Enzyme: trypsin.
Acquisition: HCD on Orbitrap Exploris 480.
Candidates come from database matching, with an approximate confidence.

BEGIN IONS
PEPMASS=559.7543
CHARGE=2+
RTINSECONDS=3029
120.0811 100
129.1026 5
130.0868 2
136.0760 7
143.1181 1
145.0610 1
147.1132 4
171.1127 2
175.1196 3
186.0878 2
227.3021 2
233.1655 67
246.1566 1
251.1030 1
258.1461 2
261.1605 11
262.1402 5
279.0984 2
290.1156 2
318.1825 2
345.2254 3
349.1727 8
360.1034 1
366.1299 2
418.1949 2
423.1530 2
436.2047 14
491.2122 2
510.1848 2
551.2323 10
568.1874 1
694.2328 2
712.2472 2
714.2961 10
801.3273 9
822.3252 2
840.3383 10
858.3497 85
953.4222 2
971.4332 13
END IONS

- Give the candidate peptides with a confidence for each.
  FLGSYDSSDK
Probability correct: 0.99

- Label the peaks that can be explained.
  immonium F: 120.0811
y1-H2O: 129.1026
y1-NH3: 130.0868
immonium Y: 136.0760
int LG-CO: 143.1181
int GS: 145.0610
y1: 147.1132
int LG: 171.1127
a2: 233.1655
int SY: 251.1030
int LGS: 258.1461
b2: 261.1605
y2: 262.1402
int YD: 279.0984
b3: 318.1825
y3: 349.1727
int SYD: 366.1299
y4-H2O: 418.1949
int GSYD: 423.1530
y4: 436.2047
y5: 551.2323
y6: 714.2961
y7: 801.3273
y8-H2O: 840.3383
y8: 858.3497
y9-H2O: 953.4222
y9: 971.4332

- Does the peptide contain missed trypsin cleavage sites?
  The peptide contains none.

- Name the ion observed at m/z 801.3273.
  Peak m/z 801.3273 -> y7: the last 7 residues (SYDSSDK), charge 1+.

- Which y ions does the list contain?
  y1, y2, y3, y4, y5, y6, y7, y8 and y9.